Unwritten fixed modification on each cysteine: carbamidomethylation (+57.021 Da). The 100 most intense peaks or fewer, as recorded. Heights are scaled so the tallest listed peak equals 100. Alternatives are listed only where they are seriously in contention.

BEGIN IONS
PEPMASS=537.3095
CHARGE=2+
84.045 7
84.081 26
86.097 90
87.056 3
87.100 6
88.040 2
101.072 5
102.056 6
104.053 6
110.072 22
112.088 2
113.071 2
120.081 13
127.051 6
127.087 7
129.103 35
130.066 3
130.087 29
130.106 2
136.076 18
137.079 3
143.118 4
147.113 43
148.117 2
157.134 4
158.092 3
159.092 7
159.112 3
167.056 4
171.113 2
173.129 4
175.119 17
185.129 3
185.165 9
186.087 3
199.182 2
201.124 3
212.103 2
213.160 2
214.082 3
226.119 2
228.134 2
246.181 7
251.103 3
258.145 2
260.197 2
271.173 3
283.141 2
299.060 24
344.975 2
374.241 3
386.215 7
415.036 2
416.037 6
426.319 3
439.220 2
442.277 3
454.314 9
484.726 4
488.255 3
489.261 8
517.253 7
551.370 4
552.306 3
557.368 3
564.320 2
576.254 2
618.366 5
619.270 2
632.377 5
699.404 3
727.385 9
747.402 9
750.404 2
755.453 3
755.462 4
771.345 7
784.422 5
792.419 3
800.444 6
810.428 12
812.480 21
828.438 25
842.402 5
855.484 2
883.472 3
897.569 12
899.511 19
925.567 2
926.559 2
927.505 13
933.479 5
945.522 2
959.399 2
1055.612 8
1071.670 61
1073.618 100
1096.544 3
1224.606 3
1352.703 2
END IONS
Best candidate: (+27.99)-NAFRPLTVK 75% or something else 25%
Ion assignments: y1 = 147.11, y2 = 246.18, y5 = 557.37, b2 = 214.08, b4 = 517.25, b6 = 727.39, b7 = 828.44, b8 = 927.51, y1-H2O = 129.10, y1-NH3 = 130.09, b7-H2O = 810.43, a2 = 186.09, a4 = 489.26, a7 = 800.44, a8 = 899.51, prec = 1073.62, imm. K-NH3 = 84.08, imm. L/I = 86.10, imm. N = 87.06, imm. R-NH3 = 112.09, imm. F = 120.08, imm. L/I isotope = 87.10, y1-H2O isotope = 130.11, y1 isotope = 148.12

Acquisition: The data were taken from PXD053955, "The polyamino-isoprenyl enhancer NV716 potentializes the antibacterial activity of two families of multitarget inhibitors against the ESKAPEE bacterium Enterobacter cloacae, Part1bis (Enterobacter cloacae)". Species sampled: Enterobacter cloacae. Experimental condition: strain: ATCC 23355; material: cell lysate; extract: streptavidin enrichment of click-labelled proteins. Enzyme: trypsin. Data acquired on Q Exactive Plus. Fragment peaks have been charge-reduced to 1+ wherever their charge could be determined.